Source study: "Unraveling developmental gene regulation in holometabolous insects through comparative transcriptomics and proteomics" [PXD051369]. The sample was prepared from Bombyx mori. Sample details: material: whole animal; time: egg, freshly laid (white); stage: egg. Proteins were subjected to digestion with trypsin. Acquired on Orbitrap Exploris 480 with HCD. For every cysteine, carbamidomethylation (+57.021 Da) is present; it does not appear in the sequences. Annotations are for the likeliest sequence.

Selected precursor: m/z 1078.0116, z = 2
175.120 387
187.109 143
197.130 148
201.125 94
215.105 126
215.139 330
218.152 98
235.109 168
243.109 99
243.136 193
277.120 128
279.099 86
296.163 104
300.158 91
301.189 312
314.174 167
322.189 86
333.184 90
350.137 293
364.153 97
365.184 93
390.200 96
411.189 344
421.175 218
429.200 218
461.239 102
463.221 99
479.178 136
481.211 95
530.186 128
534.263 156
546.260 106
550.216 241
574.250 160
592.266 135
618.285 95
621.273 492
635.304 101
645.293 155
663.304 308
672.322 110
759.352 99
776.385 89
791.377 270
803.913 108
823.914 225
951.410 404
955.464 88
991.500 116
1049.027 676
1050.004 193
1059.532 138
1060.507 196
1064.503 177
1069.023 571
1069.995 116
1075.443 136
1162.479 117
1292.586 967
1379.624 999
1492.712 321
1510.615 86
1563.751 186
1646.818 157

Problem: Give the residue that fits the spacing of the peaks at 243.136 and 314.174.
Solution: The peaks are 71.038 apart, matching alanine (A) with residue mass 71.037.

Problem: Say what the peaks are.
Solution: 201.125 -> y2-NH3 | 215.139 -> a2 | 218.152 -> y2 | 235.109 -> int(YA) | 243.136 -> b2 | 279.099 -> int(DY) | 296.163 -> b3-H2O | 300.158 -> int(IAD) | 314.174 -> b3 | 333.184 -> y3 | 350.137 -> int(ADY) | 390.200 -> y4 | 411.189 -> b4-H2O | 421.175 -> int(ADYA) | 429.200 -> b4 | 461.239 -> y5 | 463.221 -> int(IADY) | 574.250 -> b5-H2O | 592.266 -> b5 | 621.273 -> y6 | 635.304 -> a6 | 645.293 -> b6-H2O | 663.304 -> b6 | 672.322 -> int(PMICGI) | 776.385 -> b7 | 791.377 -> y8 | 951.410 -> y9 | 1064.503 -> y10 | 1292.586 -> y12 | 1379.624 -> y13 | 1492.712 -> y14 | 1563.751 -> y15

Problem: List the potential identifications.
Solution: EIADYAISPMICGICAGDAK
Confidence in the match: 90%

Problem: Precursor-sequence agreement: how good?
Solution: m/z (calc) = 1077.9971; error = +13.5 ppm.

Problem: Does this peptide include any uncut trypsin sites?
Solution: None present.

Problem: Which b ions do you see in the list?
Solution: b2, b3, b4, b5, b6 and b7.